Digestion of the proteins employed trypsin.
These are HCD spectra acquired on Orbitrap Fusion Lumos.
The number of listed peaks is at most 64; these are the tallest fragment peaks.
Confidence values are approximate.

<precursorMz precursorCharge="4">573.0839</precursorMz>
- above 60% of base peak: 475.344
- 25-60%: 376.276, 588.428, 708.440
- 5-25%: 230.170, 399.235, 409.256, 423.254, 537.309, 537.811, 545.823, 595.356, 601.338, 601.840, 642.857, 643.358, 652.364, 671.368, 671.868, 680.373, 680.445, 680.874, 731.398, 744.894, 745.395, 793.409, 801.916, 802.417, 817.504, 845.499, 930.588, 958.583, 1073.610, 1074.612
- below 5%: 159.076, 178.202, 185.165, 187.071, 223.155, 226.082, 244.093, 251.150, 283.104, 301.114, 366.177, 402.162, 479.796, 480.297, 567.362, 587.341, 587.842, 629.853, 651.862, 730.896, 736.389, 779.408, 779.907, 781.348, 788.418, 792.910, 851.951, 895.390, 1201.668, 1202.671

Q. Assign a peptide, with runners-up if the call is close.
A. LERPVIHIDQTGENVIVK[+229.1629] (confidence 99%)

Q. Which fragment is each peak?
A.
475.344  y2
376.276  y1
588.428  y3
708.440  b6
845.499  b7
537.811  b9²⁺ M+1
537.309  b9²⁺
1074.612  b9 M+1
1073.610  b9
601.840  b10²⁺ M+1
423.254  b7²⁺
958.583  b8
680.445  a6
601.338  b10²⁺
801.916  b14²⁺
230.170  whole tag
643.358  b11-H2O²⁺ M+1
744.894  b13²⁺
930.588  y6
671.868  b12-H2O²⁺ M+1
399.235  b3
642.857  b11-H2O²⁺
652.364  b11²⁺ M+1
595.356  b5
817.504  a7
680.373  b12²⁺
793.409  b14-NH3²⁺
671.368  b12-H2O²⁺
402.162  int DQTG
651.862  b11²⁺
244.093  int DQ
1202.671  b10 M+1
480.297  b8²⁺ M+1
567.362  a5
479.796  b8²⁺
1201.668  b10
251.150  int IH
187.071  int GE
301.114  int GEN
223.155  int IH-CO
283.104  int GEN-H2O
792.910  b14-H2O²⁺
366.177  int HID
159.076  int TG

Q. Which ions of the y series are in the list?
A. y1, y2, y3 and y6.